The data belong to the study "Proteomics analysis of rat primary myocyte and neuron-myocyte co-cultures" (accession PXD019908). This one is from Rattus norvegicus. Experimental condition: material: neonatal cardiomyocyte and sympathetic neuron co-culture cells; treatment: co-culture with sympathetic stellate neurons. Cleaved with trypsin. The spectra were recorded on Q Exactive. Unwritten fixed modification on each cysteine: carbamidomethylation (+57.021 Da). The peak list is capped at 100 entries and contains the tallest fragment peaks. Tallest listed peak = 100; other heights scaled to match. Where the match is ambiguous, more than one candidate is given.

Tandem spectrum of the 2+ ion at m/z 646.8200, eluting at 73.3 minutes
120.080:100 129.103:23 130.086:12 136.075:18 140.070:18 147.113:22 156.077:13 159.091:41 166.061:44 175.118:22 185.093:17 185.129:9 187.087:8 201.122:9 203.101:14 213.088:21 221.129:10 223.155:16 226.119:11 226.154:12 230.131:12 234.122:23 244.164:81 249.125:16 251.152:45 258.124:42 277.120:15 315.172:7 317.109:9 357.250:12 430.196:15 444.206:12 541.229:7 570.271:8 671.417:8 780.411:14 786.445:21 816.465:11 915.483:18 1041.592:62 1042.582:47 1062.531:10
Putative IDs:
  ETFEDSNLLPK [99%]
Calculated mass: 1291.6296 Da | Mass error: -3.2 ppm | Matched intensity: 40% | Source protein: Asparagine synthetase [glutamine-hydrolyzing] (Asns, P49088) | Location: 450-460 | Species: Rattus norvegicus | Order not fixed by the main ion series: E1-T2, S6-L8
Fragment ions: 147.113 y1 | 244.164 y2 | 357.250 y3 | 671.417 y6 | 786.445 y7 | 915.483 y8 | 1062.531 y9 | 129.103 y1-H2O | 130.086 y1-NH3 | 226.154 y2-H2O | 213.088 b2-H2O | 203.101 a2 | 317.109 DSN internal | 430.196 DSNL internal | 120.080 immonium F